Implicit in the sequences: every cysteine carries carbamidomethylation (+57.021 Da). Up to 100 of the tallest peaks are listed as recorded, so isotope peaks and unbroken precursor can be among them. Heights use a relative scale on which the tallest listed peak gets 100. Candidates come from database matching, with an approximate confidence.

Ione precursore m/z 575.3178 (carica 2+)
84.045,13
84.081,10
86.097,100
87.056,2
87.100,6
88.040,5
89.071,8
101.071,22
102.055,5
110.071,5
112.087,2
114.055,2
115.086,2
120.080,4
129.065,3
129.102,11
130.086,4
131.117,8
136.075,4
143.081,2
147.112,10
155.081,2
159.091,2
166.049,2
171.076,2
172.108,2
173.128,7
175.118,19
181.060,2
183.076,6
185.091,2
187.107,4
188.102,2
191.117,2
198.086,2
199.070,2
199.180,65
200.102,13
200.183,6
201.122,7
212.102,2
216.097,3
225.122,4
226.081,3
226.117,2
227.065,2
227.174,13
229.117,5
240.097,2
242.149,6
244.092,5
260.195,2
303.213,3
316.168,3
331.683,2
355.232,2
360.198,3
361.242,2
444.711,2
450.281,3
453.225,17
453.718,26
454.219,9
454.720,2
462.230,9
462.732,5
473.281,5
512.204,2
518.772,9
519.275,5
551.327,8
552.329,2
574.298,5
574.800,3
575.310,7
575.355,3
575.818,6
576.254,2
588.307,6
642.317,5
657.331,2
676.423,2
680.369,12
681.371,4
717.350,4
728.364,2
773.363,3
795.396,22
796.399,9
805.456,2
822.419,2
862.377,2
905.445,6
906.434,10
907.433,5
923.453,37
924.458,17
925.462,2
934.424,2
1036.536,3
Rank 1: LIQDETFKR
Match probability: 99%
Elemental formula: C51H84N14O16
Theoretical neutral mass: 1148.6190 Da
Bonds covered: 8 of 8
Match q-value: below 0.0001
Organism: Sparus aurata
Measured neutral mass: 1148.621 Da
Order not fixed by the main ion series: none
Fragment ions:
- E-H2O immonium, 84.05
- K-NH3 immonium, 84.08
- L/I immonium, 86.10
- L/I immonium M+1, 87.10
- D immonium, 88.04
- Q immonium, 101.07
- E immonium, 102.06
- R-NH3 immonium, 112.09
- F immonium, 120.08
- y_1, 175.12
- a_2, 199.18
- a_2 M+1, 200.18
- internal-QD-CO, 216.10
- b_2, 227.17
- internal-IQ, 242.15
- internal-QD, 244.09
- y_2, 303.21
- y_5-H2O^2, 331.68
- b_3, 355.23
- y_3, 450.28
- y_7-H2O^2, 453.23
- y_7-NH3^2, 453.72
- y_7-NH3^2 M+1, 454.22
- y_7-NH3^2 M+2, 454.72
- y_7^2, 462.23
- y_7^2 M+1, 462.73
- y_8^2, 518.77
- y_8^2 M+1, 519.28
- y_4, 551.33
- y_4 M+1, 552.33
- parent^2, 575.31
- y_5, 680.37
- y_5 M+1, 681.37
- y_6, 795.40
- y_6 M+1, 796.40
- y_7-H2O, 905.45
- y_7-NH3, 906.43
- y_7-NH3 M+1, 907.43
- y_7, 923.45
- y_7 M+1, 924.46
- y_7 M+2, 925.46
- y_8, 1036.54

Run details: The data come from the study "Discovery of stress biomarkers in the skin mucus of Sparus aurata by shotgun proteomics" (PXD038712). The sample originates from Sparus aurata. Recorded for this sample: material: skin mucus; treatment: hypoxia. The proteins underwent trypsin digestion. Analysis was carried out on Q Exactive.